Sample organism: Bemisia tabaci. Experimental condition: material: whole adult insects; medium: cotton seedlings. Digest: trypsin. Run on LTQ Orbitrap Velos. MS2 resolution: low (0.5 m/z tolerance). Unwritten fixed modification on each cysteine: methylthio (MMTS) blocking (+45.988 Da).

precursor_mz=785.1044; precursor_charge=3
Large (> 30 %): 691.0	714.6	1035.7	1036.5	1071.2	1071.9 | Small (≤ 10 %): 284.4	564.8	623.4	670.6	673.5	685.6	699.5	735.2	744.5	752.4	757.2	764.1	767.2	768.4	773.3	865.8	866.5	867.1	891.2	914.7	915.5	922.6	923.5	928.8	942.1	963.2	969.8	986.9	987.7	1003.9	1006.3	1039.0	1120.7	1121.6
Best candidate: IVAPELYVAVGISGAIQHLAGM(+15.99)K
Certainty: probable, 90%
Modifications: oxidation on M22 | Error: +1.6 ppm | Bonds covered: 8 of 22 | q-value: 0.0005 | From protein: Electron transfer flavoprotein subunit alpha (BEMITA_LOCUS13043, A0A9P0AMY5) | Protein's organism: Bemisia tabaci | Order taken from the database: Y7-V8, V10-K23
Ions assigned:
699.5: y14(2+)
735.2: y15(2+)
865.8: y17(2+)
922.6: y18(2+)
986.9: y19(2+)
1035.7: y20(2+)
691.0: y20(3+)
1071.2: y21(2+)
714.6: y21(3+)
1120.7: y22(2+)
284.4: b3